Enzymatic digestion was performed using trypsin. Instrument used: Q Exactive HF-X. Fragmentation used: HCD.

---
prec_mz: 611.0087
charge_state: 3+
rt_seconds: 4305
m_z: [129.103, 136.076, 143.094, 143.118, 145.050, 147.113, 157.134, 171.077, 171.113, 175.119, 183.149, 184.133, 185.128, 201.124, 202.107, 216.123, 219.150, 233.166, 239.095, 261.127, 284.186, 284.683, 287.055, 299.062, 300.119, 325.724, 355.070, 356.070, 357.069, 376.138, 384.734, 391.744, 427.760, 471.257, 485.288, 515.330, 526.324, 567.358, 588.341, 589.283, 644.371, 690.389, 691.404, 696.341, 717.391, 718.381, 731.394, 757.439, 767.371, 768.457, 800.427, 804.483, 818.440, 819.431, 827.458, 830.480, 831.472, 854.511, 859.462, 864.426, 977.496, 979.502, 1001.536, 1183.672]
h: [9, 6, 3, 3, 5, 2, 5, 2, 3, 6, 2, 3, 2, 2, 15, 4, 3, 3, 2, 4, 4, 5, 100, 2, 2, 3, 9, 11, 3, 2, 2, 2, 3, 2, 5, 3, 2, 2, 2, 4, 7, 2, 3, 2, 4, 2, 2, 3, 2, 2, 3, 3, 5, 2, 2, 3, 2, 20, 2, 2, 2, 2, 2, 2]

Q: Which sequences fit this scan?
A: IGDGKIFVM(+15.99)PLEQVIR (confident, 99%)

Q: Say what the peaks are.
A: y1 +R 175.119, y4 +QVI 515.330, y5 +E 644.371, y7 +PL 854.511, y7(2+) 427.760, y8 +M(+15.99) 1001.536, y15(2+) 859.462, b2 +IG 171.113, b5 +DGK 471.257, b8 +IFV 830.480, b9 +M(+15.99) 977.496, a2 143.118

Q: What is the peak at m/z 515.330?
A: The annotation at m/z 515.330 is y4, which stands for the last 4 residues (QVIR), charge 1+.

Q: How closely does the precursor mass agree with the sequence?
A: The computed m/z is 611.0097; the error is therefore -1.7 ppm.

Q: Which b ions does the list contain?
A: b2, b5, b8 and b9.

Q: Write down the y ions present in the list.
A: y1, y4, y5, y7, y8 and y15.